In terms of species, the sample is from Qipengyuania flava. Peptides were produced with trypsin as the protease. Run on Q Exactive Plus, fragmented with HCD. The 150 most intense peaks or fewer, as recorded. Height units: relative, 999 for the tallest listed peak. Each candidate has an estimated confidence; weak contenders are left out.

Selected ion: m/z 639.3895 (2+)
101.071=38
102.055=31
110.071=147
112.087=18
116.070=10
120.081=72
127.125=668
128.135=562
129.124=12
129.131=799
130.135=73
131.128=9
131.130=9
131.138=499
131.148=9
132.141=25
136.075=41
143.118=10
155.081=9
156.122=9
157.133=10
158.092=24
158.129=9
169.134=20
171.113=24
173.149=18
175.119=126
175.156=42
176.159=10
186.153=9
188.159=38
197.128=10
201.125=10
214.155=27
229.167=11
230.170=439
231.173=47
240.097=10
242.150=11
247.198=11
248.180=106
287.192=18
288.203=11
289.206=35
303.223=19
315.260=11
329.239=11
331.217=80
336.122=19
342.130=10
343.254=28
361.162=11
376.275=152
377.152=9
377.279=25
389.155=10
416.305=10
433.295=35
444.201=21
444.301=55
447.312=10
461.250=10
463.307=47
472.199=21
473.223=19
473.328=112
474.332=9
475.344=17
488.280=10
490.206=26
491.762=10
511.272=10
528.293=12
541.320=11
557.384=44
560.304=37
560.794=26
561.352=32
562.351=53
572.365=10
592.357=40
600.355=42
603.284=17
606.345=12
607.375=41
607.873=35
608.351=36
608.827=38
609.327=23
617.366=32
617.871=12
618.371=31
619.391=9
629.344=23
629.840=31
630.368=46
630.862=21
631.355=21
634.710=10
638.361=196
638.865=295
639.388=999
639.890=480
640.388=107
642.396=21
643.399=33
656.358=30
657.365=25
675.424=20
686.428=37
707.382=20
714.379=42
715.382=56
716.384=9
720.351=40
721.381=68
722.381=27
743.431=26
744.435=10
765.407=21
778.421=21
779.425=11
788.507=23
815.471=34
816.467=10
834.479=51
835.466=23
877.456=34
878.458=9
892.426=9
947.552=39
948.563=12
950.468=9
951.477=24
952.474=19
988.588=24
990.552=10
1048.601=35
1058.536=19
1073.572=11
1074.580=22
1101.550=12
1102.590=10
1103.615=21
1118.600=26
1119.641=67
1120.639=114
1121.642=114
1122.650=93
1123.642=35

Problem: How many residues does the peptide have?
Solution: Residue count: 7.

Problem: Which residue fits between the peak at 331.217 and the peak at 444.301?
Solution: The match is leucine or isoleucine (L/I): gap 113.084, residue mass 113.084.

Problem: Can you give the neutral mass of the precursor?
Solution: Evaluating 2 × (m/z − 1.00728) gives 1276.764 Da.

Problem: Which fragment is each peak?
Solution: y1 +K(tmt) at 376.275; y2 +S at 463.307; y5 +LEQ(deam) at 834.479; y6 +L at 947.552; b1 +(tmt)-T at 331.217; b2 +L at 444.301; b3 +L at 557.384; b4 +E at 686.428; b5 +Q(deam) at 815.471; a1 at 303.223; a2 at 416.305; precursor^2 at 639.388; E immonium at 102.055; intact tag at 230.170; reporter at 127.125; reporter at 128.135; reporter at 129.131; reporter at 130.135; reporter at 131.130; reporter at 131.138; reporter at 131.148; reporter+i at 132.141; intact tag+i at 231.173; y1+i at 377.279; precursor^2+i at 639.890; precursor^2+2i at 640.388; y6+i at 948.563

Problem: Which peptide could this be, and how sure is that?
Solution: (tmt)-TLLEQ(deam)SK(tmt) (very high)

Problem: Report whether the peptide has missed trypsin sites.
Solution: It has none.